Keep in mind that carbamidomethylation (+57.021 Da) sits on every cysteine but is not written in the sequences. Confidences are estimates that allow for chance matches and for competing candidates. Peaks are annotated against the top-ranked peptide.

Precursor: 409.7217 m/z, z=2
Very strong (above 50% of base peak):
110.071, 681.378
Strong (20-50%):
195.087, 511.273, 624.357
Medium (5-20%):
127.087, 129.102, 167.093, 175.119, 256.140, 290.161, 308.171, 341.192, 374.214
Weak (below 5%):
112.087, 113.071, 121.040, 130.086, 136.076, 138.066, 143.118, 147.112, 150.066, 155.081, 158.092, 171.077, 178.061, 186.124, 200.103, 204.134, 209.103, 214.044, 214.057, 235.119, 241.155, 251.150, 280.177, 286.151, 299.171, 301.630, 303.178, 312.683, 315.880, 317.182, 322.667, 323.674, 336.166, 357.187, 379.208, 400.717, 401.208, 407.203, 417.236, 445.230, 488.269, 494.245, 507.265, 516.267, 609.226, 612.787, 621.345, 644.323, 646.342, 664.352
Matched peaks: imm H = 110.071, imm R-NH3 = 112.087, y1-NH3+ = 158.092, a2+ = 167.093, y1+ = 175.119, b2+ = 195.087, internal AQ = 200.103, internal HA = 209.103, internal LH = 251.150, y4++ = 256.140, a3+ = 280.177, y2-NH3+ = 286.151, b3-H2O+ = 290.161, y2+ = 303.178, b3+ = 308.171, y5++ = 312.683, b6++ = 322.667, y6++ = 341.192, y3-NH3+ = 357.187, y3+ = 374.214, internal GLHA = 379.208, precursor-H2O++ = 400.717, precursor-NH3++ = 401.208, a4+ = 417.236, b4+ = 445.230, a5+ = 488.269, y4-NH3+ = 494.245, y4+ = 511.273, b5+ = 516.267, y5+ = 624.357, b6+ = 644.323, y6-NH3+ = 664.352, y6+ = 681.378
Best hit: HGLHAQR
Chance of being right: 0.99
Monoisotopic mass: 817.4307 Da; Matched intensity: 84%; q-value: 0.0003; Precursor neutral mass: 817.429 Da; Residues whose order the peaks leave open: none

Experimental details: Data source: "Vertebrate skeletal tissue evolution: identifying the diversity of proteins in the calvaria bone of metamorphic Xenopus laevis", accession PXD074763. Sample species: Xenopus laevis. The sample: material: calvaria bone (frontoparietal); time: stage NF60 (metamorphic tadpole). Cleavage enzyme: trypsin. The instrument in this experiment was Q Exactive HF-X; ions were fragmented by HCD.